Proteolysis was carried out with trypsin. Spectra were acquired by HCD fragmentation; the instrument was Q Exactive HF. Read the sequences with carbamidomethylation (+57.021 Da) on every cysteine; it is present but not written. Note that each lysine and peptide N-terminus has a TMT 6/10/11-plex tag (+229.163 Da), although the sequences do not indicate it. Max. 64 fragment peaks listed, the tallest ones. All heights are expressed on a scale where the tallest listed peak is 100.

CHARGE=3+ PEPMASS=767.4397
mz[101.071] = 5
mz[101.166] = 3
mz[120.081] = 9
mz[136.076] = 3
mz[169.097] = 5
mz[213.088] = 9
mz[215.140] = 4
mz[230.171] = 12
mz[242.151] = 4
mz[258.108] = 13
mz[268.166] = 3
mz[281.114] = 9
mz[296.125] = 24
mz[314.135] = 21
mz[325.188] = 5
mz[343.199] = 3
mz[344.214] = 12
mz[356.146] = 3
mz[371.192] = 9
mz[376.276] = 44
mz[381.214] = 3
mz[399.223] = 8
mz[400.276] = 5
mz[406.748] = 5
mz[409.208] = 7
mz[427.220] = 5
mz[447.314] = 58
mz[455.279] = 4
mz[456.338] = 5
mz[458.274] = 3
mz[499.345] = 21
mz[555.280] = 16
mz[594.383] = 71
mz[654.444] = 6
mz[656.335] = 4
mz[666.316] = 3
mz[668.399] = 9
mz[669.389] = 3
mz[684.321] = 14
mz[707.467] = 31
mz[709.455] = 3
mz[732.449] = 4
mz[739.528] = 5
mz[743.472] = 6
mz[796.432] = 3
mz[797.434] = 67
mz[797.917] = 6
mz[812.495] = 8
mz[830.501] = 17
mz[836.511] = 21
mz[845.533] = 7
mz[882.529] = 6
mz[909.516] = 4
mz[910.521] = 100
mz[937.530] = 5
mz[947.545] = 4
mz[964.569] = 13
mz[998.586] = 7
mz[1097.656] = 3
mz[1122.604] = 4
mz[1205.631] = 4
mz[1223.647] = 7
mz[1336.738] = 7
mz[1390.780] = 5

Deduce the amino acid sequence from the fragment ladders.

Precursor: m/z 767.4397; charge: 3+; neutral mass: 2299.297 Da.

y series read C-terminus first; origin at water plus a proton (19.018):
y1 376.276: +357.258 = K(+229.16)
y2 447.314: +71.038 = A
y3 594.383: +147.069 = F
y4 707.467: +113.084 = L/I
y5 836.511: +129.044 = E
y6 964.569: +128.058 = Q
y? 1390.780: +426.211 = an unresolved gap
The whole peptide (MH+) lies 909.52 above the last y ion, matching an unresolved gap

The b ladder begins at 1.007 (a proton) and is read from the N-terminus:
b1 344.214: +343.207 = N with the terminal +229.16
b? 668.399: +324.185 = an unresolved gap
b? 797.434: +129.035 = E
b? 910.521: +113.087 = L/I
b? 1122.604: +212.083 = maybe D + P; order not shown
b? 1223.647: +101.043 = T
b? 1336.738: +113.091 = L/I

These singly charged ions give only part of the sequence: N(324.185 Da)EL(212.083 Da)TLQELFAK. L stands for leucine or isoleucine, which have the same mass.

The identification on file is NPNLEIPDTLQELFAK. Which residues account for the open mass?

PNL weighs 324.180, for the gap of 324.185.
PD weighs 212.080, for the gap of 212.083.
Its calculated mass is 2299.283 Da, and the precursor gives 2299.297.

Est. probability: 0.99
Peak labels:
* 376.276 = y_1+
* 447.314 = y_2+
* 594.383 = y_3+
* 707.467 = y_4+
* 836.511 = y_5+
* 964.569 = y_6+
* 1390.780 = y_10+
* 344.214 = b_1+
* 668.399 = b_4+
* 797.434 = b_5+
* 910.521 = b_6+
* 1122.604 = b_8+
* 1223.647 = b_9+
* 1336.738 = b_10+
* 947.545 = y_6-NH3+
* 1205.631 = b_9-H2O+
* 882.529 = a_6+
* 213.088 = int PD
* 215.140 = int TL
* 242.151 = int LQ
* 258.108 = int QE
* 296.125 = int PDT-H2O
* 314.135 = int PDT
* 325.188 = int PNL
* 343.199 = int TLQ
* 371.192 = int LQE
* 427.220 = int IPDT
* 555.280 = int PDTLQ
* 684.321 = int PDTLQE
* 101.071 = immonium Q
* 120.081 = immonium F
* 230.171 = tag ion